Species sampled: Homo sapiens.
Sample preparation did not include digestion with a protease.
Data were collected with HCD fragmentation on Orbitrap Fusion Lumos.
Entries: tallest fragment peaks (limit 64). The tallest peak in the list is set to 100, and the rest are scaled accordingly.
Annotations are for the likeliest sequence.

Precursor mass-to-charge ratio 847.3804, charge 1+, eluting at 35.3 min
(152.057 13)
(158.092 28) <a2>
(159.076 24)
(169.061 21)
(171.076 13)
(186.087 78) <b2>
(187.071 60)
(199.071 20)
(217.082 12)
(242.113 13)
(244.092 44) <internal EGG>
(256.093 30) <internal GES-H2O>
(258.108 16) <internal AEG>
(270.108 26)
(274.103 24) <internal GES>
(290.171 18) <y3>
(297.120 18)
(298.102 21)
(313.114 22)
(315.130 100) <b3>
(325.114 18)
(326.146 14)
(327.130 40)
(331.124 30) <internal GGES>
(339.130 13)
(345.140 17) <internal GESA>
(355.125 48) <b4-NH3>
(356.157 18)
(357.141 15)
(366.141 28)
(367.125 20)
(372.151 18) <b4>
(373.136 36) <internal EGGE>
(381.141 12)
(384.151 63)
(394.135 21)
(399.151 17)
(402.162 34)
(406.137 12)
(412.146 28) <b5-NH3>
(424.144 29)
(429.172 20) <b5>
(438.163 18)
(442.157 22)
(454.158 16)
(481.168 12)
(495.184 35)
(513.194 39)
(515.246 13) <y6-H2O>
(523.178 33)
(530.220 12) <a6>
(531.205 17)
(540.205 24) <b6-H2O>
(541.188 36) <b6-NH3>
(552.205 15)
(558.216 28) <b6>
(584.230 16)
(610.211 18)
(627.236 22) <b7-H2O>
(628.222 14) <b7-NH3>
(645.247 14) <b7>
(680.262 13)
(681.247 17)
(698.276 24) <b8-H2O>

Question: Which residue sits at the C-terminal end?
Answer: L/I (leucine or isoleucine).

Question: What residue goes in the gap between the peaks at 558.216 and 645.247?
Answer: The gap amounts to 87.031; the matching residue is serine (S) at residue mass 87.032.

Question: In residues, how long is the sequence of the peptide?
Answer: It has 9 residues.

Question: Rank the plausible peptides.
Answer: NAEGGESAL
Confidence: confident

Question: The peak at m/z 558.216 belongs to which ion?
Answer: At m/z 558.216: b6, corresponding to the first 6 residues (NAEGGE), charge 1+.